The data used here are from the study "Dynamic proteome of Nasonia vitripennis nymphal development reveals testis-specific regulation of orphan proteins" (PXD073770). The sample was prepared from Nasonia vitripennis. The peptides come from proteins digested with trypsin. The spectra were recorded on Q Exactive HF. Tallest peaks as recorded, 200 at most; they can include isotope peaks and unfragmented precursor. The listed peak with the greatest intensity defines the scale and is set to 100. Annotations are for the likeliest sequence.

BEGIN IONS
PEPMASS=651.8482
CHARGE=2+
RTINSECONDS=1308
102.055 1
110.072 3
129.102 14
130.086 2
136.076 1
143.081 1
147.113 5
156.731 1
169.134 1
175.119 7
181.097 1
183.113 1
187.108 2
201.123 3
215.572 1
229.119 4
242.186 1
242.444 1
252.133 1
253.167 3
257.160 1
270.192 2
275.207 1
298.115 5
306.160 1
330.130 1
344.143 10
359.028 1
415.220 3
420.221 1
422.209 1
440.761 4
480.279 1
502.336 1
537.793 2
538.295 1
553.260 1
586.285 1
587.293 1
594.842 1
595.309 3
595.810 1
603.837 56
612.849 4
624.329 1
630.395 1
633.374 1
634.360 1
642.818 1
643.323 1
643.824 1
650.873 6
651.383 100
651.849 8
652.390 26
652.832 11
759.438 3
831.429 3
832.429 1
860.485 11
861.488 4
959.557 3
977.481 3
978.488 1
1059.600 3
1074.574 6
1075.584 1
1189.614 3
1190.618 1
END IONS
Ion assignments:
  147.11 y1 +K
  275.21 y2 +K
  502.34 y4 +NL
  630.40 y5 +Q
  759.44 y6 +E
  860.49 y7 +T
  959.56 y8 +V
  480.28 y8²⁺
  1074.57 y9 +D
  537.79 y9²⁺
  1189.61 y10 +D
  595.31 y10²⁺
  229.12 b2 +ID
  344.14 b3 +D
  129.10 y1-H2O
  130.09 y1-NH3
  201.12 a2
  651.85 parent²⁺
  330.13 int DDV
  102.06 immonium E
  538.30 y9²⁺+i
  595.81 y10²⁺+i
  861.49 y7+i
  1075.58 y9+i
  1190.62 y10+i
Match: IDDVTEQNLKK
Confidence: 0.99
Molecular formula: C55H95N15O21
Calculated monoisotopic mass: 1301.6827 Da
Intensity explained: 25%
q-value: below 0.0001